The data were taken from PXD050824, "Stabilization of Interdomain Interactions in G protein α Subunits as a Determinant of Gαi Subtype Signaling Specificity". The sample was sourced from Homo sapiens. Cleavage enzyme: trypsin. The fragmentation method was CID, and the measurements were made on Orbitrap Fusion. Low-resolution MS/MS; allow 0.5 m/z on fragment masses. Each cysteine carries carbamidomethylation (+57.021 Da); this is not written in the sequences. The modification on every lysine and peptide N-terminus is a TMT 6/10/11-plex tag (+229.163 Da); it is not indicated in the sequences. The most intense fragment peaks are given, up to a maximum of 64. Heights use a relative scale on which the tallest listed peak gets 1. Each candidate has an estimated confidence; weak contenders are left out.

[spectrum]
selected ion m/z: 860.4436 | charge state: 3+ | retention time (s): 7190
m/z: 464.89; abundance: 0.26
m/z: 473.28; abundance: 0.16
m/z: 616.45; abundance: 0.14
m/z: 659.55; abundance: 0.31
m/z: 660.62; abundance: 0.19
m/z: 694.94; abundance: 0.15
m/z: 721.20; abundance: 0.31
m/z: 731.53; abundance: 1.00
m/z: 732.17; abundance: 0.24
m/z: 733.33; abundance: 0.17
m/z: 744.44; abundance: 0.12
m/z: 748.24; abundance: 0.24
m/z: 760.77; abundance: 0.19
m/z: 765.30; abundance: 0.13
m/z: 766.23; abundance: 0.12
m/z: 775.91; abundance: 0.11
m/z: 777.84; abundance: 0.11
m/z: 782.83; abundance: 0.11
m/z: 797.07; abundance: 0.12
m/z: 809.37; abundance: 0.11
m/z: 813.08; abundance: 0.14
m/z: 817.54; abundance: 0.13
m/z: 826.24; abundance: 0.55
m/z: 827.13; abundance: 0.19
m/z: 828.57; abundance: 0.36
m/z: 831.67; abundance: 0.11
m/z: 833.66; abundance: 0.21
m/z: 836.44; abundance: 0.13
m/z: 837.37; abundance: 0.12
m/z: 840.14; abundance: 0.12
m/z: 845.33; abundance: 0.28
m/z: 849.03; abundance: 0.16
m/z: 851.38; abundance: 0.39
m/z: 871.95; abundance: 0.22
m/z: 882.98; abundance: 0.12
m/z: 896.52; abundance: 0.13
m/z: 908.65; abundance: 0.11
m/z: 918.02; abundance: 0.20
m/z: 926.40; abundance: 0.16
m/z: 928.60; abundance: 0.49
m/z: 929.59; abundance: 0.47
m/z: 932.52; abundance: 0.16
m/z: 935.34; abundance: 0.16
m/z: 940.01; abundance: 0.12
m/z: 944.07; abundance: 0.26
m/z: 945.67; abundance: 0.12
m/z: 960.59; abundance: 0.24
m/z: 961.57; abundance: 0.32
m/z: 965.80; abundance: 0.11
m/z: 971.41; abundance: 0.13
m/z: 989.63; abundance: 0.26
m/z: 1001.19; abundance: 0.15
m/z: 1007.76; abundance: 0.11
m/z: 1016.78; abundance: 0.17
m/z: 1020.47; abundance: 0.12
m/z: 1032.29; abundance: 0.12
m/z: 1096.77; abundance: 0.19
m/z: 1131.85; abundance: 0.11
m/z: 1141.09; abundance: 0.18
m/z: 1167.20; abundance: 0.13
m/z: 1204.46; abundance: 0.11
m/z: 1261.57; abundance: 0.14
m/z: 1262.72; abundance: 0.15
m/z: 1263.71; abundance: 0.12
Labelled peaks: -
Best hit: no reliable match
Observed mass: 2578.309 Da